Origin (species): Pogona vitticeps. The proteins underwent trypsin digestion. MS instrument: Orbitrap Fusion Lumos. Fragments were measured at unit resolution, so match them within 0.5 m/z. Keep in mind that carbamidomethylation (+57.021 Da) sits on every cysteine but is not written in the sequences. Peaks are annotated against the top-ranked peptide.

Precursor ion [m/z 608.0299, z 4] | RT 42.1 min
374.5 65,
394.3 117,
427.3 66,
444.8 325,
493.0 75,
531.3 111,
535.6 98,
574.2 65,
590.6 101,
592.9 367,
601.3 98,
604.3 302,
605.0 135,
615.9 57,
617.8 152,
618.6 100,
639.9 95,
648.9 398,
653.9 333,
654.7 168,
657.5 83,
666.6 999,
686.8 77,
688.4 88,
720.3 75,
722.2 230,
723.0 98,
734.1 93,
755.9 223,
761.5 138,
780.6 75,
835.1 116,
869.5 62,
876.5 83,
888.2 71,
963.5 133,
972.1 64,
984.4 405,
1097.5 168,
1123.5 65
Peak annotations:
- 374.5: y3+ +NLK
- 601.3: y5+ +NI
- 761.5: y6+ +C
- 876.5: y7+ +D
- 963.5: y8+ +S
- 1123.5: y9+ +C
- 604.3: b9++
- 653.9: b10++ +V
- 734.1: b11++ +C
- 835.1: b13++ +SD
- 972.1: b15++ +CN
- 869.5: y14-H2O++
Match: DKHRHPECFVCSDCNINLK 0.90
Elemental formula: C100H157N33O32S3 | Calculated mass: 2428.0835 Da | Backbone bonds with an ion: 8 of 18 | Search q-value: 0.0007 | Protein match: PDZ and LIM domain protein 3 (PDLIM3, A0A6J0UD35) | Protein positions: 309-327 | Observed mass: 2428.090 Da